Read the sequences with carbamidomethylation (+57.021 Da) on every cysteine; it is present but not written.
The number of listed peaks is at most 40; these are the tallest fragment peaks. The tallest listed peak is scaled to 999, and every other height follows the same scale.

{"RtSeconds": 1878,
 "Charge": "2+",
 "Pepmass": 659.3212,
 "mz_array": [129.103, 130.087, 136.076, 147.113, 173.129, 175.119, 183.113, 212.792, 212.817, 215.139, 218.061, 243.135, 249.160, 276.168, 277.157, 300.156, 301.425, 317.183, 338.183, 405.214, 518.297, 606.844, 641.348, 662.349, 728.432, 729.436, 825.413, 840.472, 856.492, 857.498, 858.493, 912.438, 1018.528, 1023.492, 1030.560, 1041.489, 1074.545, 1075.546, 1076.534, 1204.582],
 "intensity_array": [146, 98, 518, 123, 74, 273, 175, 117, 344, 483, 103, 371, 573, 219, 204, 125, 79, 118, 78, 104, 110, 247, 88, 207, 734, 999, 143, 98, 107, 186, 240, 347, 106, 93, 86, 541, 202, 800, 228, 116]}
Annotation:
- 175.119: y1
- 662.349: y6
- 825.413: y7
- 912.438: y8
- 1041.489: y9
- 277.157: b2
- 249.160: a2
- 300.156: internal EAV
- 136.076: immonium Y
Interpretation: YLESYSTEAVR
How sure: 99%
Calculated monoisotopic mass: 1316.6248 Da
Intensity explained: 29%
Backbone bonds with an ion: 5 of 10
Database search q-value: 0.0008
Protein match: Pre-mRNA-processing factor 39 (prpf39, Q1JPZ7)
Protein's organism: Danio rerio
Neutral mass: 1316.628 Da
Order taken from the database: Y1-L2, S6-V10

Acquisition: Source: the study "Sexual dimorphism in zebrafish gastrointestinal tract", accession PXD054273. Species of origin: Danio rerio. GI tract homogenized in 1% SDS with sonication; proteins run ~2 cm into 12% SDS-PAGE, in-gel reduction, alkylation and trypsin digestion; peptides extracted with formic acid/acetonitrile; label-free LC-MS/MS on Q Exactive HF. Sample conditions: material: gastrointestinal tract. Proteolytic enzyme: trypsin. Which instrument and fragmentation? Q Exactive HF and HCD.